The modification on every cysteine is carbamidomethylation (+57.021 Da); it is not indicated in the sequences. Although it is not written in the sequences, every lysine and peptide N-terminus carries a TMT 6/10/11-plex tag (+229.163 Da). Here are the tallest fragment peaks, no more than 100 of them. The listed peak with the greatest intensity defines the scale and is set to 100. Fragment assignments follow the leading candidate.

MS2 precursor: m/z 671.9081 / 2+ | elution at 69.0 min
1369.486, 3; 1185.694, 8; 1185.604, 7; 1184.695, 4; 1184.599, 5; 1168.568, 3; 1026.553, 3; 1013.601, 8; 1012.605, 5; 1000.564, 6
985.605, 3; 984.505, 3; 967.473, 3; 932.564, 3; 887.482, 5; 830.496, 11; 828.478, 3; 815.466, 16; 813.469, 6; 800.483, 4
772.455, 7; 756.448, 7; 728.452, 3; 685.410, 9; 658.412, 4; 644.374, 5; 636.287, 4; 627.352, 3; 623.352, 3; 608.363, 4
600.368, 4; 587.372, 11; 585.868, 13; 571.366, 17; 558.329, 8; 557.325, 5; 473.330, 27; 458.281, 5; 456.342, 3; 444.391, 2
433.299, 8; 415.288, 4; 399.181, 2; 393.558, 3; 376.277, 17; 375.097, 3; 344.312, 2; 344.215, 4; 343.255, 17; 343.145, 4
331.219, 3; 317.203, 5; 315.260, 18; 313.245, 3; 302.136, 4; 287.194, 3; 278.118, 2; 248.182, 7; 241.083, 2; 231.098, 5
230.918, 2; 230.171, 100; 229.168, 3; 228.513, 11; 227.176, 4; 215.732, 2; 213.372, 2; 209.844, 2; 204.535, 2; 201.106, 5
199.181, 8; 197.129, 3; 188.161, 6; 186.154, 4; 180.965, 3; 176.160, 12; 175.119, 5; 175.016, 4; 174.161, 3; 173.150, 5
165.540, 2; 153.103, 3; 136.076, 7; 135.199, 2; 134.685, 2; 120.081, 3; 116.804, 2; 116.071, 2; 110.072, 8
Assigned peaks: tag ion at 230.171 | a1 at 315.260 | b1 at 343.255 | b2 at 456.342 | b3 at 571.366 | b7(2+) at 585.868 | y4 at 587.372 | int NAGK at 600.368 | y5 at 658.412 | b4 at 685.410 | a5 at 728.452 | b5 at 756.448 | y6 at 772.455 | b6 at 813.469 | y7 at 887.482 | y8 at 1000.564
Interpretation: IIDNAGKPG (firm, 99%)
Monoisotopic mass: 1341.8022 Da; Precursor mass error: -0.4 ppm; Share of listed intensity explained: 39%; Bond coverage: 7 of 8; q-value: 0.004; Protein match: Transcriptional modulator WTM1 (WTM1, Q12363); Protein positions: 204-212; Protein's organism: Saccharomyces cerevisiae; Measured neutral mass: 1341.802 Da; Cleavage: one end was not made by the enzyme

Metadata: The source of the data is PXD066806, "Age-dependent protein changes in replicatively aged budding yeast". The material is from Saccharomyces cerevisiae. Sample conditions: strain: BY4743 (diploid); material: isolated nuclei. Digestion: trypsin. The experiment used Q Exactive as its mass spectrometer.